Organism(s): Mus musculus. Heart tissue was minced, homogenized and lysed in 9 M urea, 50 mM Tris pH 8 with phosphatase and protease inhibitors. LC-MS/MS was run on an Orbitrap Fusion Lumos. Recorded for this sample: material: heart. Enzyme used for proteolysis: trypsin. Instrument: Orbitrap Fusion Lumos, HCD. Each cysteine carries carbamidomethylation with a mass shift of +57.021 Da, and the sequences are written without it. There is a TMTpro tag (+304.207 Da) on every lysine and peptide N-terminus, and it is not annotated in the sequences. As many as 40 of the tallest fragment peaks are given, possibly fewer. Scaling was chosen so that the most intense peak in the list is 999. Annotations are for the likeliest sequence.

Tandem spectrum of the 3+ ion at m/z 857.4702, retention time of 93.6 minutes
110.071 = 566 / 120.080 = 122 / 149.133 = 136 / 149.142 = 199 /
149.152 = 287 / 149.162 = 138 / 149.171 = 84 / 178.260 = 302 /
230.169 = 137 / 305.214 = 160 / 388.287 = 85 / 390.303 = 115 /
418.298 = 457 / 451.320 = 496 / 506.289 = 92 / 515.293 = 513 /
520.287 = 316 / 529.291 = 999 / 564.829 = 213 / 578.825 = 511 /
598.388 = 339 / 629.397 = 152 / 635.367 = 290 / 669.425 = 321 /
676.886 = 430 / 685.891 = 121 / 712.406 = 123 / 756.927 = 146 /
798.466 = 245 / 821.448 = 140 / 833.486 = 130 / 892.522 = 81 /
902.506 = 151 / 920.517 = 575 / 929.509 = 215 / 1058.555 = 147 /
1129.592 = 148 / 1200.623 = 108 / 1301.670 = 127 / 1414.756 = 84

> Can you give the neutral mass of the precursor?
2569.389 Da = 3 × (m/z − 1.00728).

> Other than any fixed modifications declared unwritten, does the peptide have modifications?
No, there is none to report.

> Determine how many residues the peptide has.
18 residues long.

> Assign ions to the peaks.
b7 2+ at 529.291, b6 at 920.517, imm(H) at 110.071, b8 2+ at 578.825, y1 at 451.320, b1 at 418.298, b10-H2O 2+ at 676.886, y2 at 598.388, y3 at 669.425, b7-H2O 2+ at 520.287, b9 2+ at 635.367, y4 at 798.466, y5 at 929.509, tag ion at 305.214, b3 at 629.397, b6-H2O at 902.506, y7 at 1129.592, y6 at 1058.555, b12 2+ at 756.927, b13 2+ at 821.448, b5 at 833.486, y9 at 1301.670, b11-H2O 2+ at 712.406, imm(F) at 120.080, b10 2+ at 685.891, a1 at 390.303, y8 at 1200.623, y10 at 1414.756, a6 at 892.522

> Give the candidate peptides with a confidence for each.
LPNFGSHVLTAAEMEAFK 99%

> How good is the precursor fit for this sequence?
The m/z calculates to 857.4693, so the error is +1.1 ppm.

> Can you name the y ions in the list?
y1, y2, y3, y4, y5, y6, y7, y8, y9 and y10.

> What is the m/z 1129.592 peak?
It is y7 at m/z 1129.592: the last 7 residues (AEMEAFK), charge 1+.